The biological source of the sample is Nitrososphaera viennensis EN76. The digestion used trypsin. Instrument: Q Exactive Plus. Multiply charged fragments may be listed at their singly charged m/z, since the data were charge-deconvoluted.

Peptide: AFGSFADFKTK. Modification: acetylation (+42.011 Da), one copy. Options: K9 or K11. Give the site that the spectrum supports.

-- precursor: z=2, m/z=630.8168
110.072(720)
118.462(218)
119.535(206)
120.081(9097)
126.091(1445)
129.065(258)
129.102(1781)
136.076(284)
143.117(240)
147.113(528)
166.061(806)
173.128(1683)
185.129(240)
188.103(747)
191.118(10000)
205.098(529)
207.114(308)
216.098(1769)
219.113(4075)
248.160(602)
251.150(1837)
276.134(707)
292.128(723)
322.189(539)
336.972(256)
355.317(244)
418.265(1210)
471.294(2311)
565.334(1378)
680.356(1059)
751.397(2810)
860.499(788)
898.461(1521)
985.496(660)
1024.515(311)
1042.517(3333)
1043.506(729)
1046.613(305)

Localized to K9: AFGSFADFK(+42.01)TK. Fits K9, not K11: y1 at 147.113 and y2 at 248.160.

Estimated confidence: 0.90
Assignments: 120.081 Imm-F, 126.091 Imm-K(ac)-NH3, 129.102 y1-H2O, 143.117 Imm-K(ac), 147.113 y1, 191.118 a2, 205.098 int FG, 219.113 b2, 248.160 y2, 276.134 b3, 292.128 int FGS, 418.265 y3, 565.334 y4, 680.356 y5, 751.397 y6, 898.461 y7, 985.496 y8, 1024.515 y9-H2O, 1042.517 y9